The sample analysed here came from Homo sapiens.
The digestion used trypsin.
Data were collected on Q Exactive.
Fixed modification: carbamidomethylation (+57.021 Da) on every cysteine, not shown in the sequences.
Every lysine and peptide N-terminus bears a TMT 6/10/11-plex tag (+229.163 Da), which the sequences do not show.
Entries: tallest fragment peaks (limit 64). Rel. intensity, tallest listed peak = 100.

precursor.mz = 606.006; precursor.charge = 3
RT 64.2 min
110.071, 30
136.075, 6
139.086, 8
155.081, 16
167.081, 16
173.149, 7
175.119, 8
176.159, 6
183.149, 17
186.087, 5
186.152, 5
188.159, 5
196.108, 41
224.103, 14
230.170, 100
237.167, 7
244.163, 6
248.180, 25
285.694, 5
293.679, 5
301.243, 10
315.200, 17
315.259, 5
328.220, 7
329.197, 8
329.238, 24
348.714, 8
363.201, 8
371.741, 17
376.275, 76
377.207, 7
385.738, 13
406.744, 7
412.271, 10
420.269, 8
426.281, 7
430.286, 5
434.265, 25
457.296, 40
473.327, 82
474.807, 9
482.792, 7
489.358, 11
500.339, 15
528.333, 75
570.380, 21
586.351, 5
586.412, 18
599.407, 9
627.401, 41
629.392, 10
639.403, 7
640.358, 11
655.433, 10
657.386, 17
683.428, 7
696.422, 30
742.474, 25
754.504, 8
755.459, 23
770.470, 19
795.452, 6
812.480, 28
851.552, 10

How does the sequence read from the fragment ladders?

For the precursor at m/z 606.006 in charge state 3+, the neutral mass is 1814.996 Da.

y series (read from the C-terminus; start 19.018, water plus a proton):
y1 376.275: +357.257 = K(+229.16)
y2 473.327: +97.052 = P
y3 570.380: +97.053 = P
Delta mass, final y ion to intact peptide (MH+): 1245.62 = a gap, not read here

For the b series, read from the N-terminus and start from a proton (1.007):
b1 329.238: +328.231 = V with the terminal +229.16
b2 457.296: +128.058 = Q
b3 528.333: +71.037 = A
b4 627.401: +99.068 = V
b5 755.459: +128.058 = Q
b6 812.480: +57.021 = G

Between the cleavages of b 812.480 and y 570.380, by the precursor mass: 434.15 = a gap, not read here

What the steps support is VQAVQG[434.15 Da]PPK; they leave the rest open.

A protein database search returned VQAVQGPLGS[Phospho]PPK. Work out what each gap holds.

434.15 Da is PLGS[Phospho], whose residues add up to 434.157.
The whole peptide comes to 1815.006 Da, against 1814.996 measured.

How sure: confident, 99%
Marked peaks:
m/z 230.170: tag ion
m/z 473.327: y2
m/z 376.275: y1
m/z 528.333: b3
m/z 627.401: b4
m/z 457.296: b2
m/z 696.422: y5-H3PO4
m/z 812.480: b6
m/z 329.238: b1
m/z 755.459: b5
m/z 570.380: y3
m/z 155.081: int. GP
m/z 500.339: a3
m/z 301.243: a1
m/z 599.407: a4
m/z 348.714: y5-H3PO4 2+
m/z 237.167: y2 2+
m/z 639.403: y4-H3PO4
m/z 795.452: b6-NH3
m/z 186.087: int. QG
m/z 285.694: y3 2+